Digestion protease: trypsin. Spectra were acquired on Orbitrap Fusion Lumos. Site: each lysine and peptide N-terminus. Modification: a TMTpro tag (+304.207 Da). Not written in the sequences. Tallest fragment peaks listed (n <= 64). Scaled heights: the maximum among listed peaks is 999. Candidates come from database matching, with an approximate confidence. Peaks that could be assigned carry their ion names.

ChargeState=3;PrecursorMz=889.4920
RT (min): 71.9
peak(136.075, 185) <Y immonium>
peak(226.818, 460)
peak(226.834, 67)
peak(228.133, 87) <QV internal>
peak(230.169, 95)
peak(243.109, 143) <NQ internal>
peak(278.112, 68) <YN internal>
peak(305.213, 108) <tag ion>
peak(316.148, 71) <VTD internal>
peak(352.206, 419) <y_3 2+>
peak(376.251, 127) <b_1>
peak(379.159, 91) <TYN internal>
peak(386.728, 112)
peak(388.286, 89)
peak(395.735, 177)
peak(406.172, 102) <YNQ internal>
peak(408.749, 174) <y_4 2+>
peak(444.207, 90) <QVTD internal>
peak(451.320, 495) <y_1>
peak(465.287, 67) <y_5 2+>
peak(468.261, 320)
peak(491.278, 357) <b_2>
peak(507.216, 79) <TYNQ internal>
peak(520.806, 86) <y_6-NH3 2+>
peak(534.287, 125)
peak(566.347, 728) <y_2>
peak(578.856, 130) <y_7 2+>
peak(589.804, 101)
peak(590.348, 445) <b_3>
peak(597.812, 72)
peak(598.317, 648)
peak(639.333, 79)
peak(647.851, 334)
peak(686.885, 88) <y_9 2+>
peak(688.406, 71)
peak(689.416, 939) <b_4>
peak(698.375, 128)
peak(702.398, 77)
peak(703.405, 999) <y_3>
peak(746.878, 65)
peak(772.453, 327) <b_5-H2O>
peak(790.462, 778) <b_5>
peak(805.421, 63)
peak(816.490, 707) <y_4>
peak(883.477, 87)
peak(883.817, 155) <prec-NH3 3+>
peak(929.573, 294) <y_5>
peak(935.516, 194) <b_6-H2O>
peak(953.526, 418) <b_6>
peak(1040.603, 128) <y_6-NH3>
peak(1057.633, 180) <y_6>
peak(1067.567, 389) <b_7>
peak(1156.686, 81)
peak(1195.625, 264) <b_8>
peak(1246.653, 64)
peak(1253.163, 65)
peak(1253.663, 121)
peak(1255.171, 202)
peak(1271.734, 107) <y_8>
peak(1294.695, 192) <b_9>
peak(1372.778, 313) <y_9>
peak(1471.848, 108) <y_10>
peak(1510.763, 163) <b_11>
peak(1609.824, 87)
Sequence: ADVVTYNQVTDVQILHDK
Match confidence: 99%
Modifications: only the fixed ones
Error: -1.1 ppm
Share of listed intensity explained: 74%
Backbone bonds with an ion: 17 of 17
Order not fixed by the main ion series: none